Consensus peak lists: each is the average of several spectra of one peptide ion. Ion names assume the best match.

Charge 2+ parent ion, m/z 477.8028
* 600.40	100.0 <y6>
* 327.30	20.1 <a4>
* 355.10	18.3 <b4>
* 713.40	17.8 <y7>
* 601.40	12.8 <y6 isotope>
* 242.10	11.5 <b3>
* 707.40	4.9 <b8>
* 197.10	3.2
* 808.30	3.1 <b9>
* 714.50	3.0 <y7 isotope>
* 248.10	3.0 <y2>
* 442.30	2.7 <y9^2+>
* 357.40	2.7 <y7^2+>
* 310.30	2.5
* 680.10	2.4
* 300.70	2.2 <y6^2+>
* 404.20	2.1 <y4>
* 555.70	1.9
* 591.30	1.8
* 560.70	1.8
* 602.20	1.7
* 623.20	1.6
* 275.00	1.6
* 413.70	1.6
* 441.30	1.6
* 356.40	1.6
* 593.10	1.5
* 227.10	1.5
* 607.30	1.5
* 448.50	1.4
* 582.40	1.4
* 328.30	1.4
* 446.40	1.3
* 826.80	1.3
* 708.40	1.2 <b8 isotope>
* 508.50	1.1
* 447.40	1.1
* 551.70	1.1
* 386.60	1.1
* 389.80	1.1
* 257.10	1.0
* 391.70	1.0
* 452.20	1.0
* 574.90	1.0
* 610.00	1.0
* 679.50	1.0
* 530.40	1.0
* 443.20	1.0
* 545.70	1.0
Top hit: AGLLPVGVTK
Probability correct: 0.99
Alternatives: nothing close
Modified residues: none
Theoretical neutral mass: 953.5910 Da
Bond coverage: 6 of 9
Protein's organism: Schizosaccharomyces pombe

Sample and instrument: Species sampled: Schizosaccharomyces pombe. Fragmentation was done with CID. The fragment scans are low resolution (about ±0.5 m/z).